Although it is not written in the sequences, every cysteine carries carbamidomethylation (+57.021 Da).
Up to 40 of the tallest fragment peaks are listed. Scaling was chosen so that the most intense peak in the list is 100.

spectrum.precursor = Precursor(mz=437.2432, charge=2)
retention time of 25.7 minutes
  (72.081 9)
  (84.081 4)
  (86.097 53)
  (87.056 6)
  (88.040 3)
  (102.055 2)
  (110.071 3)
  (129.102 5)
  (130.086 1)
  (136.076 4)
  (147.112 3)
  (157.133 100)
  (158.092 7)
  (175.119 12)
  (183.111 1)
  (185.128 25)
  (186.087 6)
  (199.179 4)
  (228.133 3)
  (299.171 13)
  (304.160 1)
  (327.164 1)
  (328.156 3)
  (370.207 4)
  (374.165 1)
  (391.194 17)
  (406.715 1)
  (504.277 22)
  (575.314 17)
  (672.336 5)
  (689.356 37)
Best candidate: AINALSER
Confidence: very strong
Modifications: none; Elemental formula: C36H64N12O13; Theoretical neutral mass: 872.4716 Da; Mass error: +0.3 ppm; Protein match: Zinc carboxypeptidase A 1 (100123215, A0A7M7IRB7); Residues: 326-333; Taxon: Nasonia vitripennis; Order not shown by the fragments: A1-I2
Peak identities: 175.12 is y1, 304.16 is y2, 391.19 is y3, 504.28 is y4, 575.31 is y5, 689.36 is y6, 185.13 is b2, 299.17 is b3, 370.21 is b4, 158.09 is y1-17, 374.17 is y3-17, 672.34 is y6-17, 157.13 is a2, 186.09 is int(NA), 228.13 is int(IN), 86.10 is imm L/I, 87.06 is imm N, 102.06 is imm E

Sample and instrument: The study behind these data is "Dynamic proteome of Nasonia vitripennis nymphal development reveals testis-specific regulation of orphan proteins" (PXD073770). Species: Nasonia vitripennis. Protease used: trypsin. Mass spectrometer: Q Exactive HF.